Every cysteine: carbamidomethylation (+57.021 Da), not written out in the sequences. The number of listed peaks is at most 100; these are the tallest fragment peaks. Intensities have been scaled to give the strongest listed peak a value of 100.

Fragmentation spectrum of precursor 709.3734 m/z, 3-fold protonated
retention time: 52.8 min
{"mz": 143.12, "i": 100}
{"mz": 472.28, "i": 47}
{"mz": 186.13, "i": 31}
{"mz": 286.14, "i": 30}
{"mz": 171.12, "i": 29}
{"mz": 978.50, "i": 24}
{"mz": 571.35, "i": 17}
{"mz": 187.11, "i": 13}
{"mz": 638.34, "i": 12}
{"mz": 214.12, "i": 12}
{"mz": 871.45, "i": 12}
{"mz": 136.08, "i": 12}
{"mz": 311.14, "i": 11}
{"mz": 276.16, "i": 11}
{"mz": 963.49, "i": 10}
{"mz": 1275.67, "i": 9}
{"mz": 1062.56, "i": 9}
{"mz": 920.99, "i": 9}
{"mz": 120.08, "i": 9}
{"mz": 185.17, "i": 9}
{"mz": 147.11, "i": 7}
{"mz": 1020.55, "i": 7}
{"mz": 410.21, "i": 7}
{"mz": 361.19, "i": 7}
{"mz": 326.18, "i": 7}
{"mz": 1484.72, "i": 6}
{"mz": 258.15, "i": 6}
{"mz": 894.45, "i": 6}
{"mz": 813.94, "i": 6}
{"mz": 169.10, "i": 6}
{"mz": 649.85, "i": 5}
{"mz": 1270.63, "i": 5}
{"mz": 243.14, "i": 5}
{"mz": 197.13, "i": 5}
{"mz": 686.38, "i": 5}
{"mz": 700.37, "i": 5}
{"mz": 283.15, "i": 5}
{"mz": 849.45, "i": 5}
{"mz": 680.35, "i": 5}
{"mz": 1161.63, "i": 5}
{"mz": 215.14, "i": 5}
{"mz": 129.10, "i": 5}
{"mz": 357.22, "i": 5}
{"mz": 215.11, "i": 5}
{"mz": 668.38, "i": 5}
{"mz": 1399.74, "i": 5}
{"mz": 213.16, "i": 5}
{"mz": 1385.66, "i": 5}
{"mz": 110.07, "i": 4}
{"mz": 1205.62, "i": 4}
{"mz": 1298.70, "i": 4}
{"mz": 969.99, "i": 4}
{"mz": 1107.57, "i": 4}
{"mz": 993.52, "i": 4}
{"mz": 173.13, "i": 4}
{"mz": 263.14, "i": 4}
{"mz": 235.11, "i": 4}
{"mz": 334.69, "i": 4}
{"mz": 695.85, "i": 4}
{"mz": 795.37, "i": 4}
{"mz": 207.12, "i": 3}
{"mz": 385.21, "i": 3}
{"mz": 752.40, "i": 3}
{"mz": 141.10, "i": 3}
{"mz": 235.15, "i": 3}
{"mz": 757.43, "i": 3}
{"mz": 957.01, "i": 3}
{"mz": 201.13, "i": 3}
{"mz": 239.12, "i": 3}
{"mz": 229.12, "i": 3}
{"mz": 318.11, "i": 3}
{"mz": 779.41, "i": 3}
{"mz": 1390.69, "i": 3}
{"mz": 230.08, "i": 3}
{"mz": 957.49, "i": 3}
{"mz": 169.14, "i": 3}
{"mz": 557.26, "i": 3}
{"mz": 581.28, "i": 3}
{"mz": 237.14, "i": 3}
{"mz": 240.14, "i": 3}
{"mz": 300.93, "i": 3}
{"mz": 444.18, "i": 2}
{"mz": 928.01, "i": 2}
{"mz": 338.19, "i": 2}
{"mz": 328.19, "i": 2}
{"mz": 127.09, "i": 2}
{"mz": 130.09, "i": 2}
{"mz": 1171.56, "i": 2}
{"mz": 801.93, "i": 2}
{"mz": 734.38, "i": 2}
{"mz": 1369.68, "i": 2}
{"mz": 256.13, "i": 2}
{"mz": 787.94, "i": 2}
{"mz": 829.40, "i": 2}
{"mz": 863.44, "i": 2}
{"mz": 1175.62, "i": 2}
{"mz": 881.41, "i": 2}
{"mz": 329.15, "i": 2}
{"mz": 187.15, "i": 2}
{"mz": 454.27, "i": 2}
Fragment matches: 147.11 (y1), 276.16 (y2), 472.28 (y4), 571.35 (y5), 686.38 (y6), 849.45 (y7), 963.49 (y8), 1062.56 (y9), 1161.63 (y10), 1298.70 (y11), 649.85 (y11^2), 1399.74 (y12), 700.37 (y12^2), 813.94 (y14^2), 871.45 (y15^2), 920.99 (y16^2), 978.50 (y17^2), 171.12 (b2), 286.14 (b3), 385.21 (b4), 129.10 (y1-H2O), 130.09 (y1-NH3), 357.22 (y3-H2O), 454.27 (y4-H2O), 969.99 (y17-NH3^2), 143.12 (a2), 258.15 (a3), 169.14 (int VP-CO), 186.13 (int VN-CO), 187.11 (int DV-CO), 187.15 (int IT-CO), 197.13 (int VP), 201.13 (int ID-CO), 214.12 (int VN), 215.11 (int DV), 215.14 (int IT), 229.12 (int ID), 230.08 (int DN), 237.14 (int HV), 239.12 (int TH), 326.18 (int PVE), 328.19 (int IDV), 329.15 (int VDN), 338.19 (int THV), 110.07 (immonium H), 136.08 (immonium Y)
Top candidate: GIDVDNITHVVNYDVPVEK (confident)
Modifications: none; Chemical formula: C94H148N24O32; Calculated mass: 2125.0691 Da; Precursor mass error: +13.7 ppm; Source protein: ATP-dependent RNA helicase DbpA (dbpA, A0AAW9K190); Species: Carnobacterium maltaromaticum; Observed mass: 2125.098 Da

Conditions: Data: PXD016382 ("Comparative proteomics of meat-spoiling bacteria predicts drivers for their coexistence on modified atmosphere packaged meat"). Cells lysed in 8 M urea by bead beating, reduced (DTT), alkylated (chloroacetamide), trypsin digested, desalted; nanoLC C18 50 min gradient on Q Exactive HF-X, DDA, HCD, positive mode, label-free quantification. Recorded for this sample: material: bacterial cells; medium: meat simulation medium; time: exponential growth phase. The protease used was trypsin. Instrument: Q Exactive HF-X; fragmentation: HCD.